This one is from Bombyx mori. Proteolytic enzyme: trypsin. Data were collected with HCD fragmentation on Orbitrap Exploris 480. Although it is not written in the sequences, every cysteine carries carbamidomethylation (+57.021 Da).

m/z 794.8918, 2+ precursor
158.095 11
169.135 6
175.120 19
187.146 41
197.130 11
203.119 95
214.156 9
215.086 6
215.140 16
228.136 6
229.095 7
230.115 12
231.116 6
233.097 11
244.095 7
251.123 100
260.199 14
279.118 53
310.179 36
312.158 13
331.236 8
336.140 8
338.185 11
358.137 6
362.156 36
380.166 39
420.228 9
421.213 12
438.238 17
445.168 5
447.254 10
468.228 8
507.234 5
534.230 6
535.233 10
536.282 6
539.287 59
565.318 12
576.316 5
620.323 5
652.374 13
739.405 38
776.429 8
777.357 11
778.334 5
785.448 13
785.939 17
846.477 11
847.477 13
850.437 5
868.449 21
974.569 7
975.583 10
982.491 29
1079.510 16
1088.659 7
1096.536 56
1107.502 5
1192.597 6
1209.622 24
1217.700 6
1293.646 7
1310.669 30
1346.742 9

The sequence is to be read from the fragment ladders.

The 2+ precursor ion, m/z 794.8918, has neutral mass 1587.769 Da.

Reading from the C-terminal end, the y series starts at water plus a proton (19.018):
y2 310.179: +291.161 = perhaps K + Y (order unknown)
y3 438.238: +128.059 = Q
y4 539.287: +101.049 = T
y5 652.374: +113.087 = L/I
y6 739.405: +87.031 = S
y7 868.449: +129.044 = E
y8 982.491: +114.042 = N
y9 1096.536: +114.045 = N
y10 1209.622: +113.086 = L/I
y11 1310.669: +101.047 = T
From the last y ion up to MH+: 278.11 = perhaps D + Y, or F + M (order unknown)

b ions, from the N-terminus, starting at a proton (1.007):
b2 279.118: +278.111 = perhaps F + M (order unknown)
b3 380.166: +101.048 = T

Combined: <gap 278.111>TLNNESLTQ<gap 291.161>. These steps give only the mass of each gap. L = Leu or Ile.

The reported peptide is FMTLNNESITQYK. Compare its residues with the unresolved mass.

278.111 Da is FM, whose residues add up to 278.109.
291.161 Da is YK, whose residues add up to 291.158.
The whole peptide comes to 1587.760 Da, against 1587.769 measured.

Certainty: 0.99
What each peak is: {"187.146": "int TL-CO", "197.130": "int TL-H2O", "215.086": "int MT-H2O", "215.140": "int TL", "228.136": "int LN", "229.095": "int NN", "230.115": "int TQ", "233.097": "int MT", "244.095": "int NE", "251.123": "a2", "279.118": "b2", "310.179": "y2", "358.137": "int NNE", "362.156": "b3-H2O", "380.166": "b3", "420.228": "y3-H2O", "421.213": "y3-NH3", "438.238": "y3", "539.287": "y4", "652.374": "y5", "739.405": "y6", "850.437": "y7-H2O", "868.449": "y7", "982.491": "y8", "1079.510": "y9-NH3", "1096.536": "y9", "1192.597": "y10-NH3", "1209.622": "y10", "1293.646": "y11-NH3", "1310.669": "y11"}